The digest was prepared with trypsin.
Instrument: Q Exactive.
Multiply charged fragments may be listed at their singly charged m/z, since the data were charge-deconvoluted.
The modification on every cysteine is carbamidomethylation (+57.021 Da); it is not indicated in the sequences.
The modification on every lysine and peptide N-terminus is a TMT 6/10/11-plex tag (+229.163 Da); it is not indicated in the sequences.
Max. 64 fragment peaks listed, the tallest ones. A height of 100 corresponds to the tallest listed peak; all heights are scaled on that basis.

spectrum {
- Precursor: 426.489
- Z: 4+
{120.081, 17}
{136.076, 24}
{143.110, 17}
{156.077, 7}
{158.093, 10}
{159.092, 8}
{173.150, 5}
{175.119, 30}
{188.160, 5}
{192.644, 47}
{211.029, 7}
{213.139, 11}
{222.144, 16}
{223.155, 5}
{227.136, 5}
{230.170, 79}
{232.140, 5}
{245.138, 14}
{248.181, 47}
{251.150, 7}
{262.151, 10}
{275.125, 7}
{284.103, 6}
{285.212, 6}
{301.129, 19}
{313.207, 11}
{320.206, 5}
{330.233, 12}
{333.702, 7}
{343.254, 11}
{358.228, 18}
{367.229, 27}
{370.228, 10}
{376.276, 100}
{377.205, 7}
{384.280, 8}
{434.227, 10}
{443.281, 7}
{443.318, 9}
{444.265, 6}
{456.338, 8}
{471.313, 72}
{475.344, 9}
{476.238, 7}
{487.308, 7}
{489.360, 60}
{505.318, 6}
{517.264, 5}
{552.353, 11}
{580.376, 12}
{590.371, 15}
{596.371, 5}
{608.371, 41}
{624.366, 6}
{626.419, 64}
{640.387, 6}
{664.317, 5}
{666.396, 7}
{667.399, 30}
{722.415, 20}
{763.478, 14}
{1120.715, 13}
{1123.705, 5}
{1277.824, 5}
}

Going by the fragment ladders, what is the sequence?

Precursor m/z 426.489, charge 4+, neutral mass 1701.927 Da.

y series, C-terminal end first, starting from the mass of water plus a proton (19.018):
y1 376.276: +357.258 = K(+229.16)
y2 489.360: +113.084 = L/I
y3 626.419: +137.059 = H
y4 763.478: +137.059 = H
MH+ - last y ion: 939.46 = an open gap

Take a proton (1.007) as the start and read the b series from the N-terminus:
b1 377.205: +376.198 = M(+15.99) with the terminal +229.16
b2 434.227: +57.022 = G
b4 664.317: +230.090 = tentatively E + T, or M + V, order unknown

Between the cleavages of b 664.317 and y 763.478, by the precursor mass: 276.15 = tentatively L/I + Y, order unknown

These steps get as far as M[Oxidation]G[230.090][276.15]HHLK, leaving the gaps open. Mass does not tell L from I, so L stands for either.

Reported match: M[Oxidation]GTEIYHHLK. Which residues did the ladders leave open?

230.090: TE, 230.090 by calculation
276.15: IY, 276.147 by calculation
Calculated mass 1701.928 Da; observed 1701.927 Da.

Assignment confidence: very high
Annotation: imm(Y) = 136.076; cleaved tag = 230.170; b2-CH4SO = 370.228; y1 = 376.276; b1 = 377.205; b2 = 434.227; y2 = 489.360; b3-H2O = 517.264; y3 = 626.419; b4 = 664.317; y4 = 763.478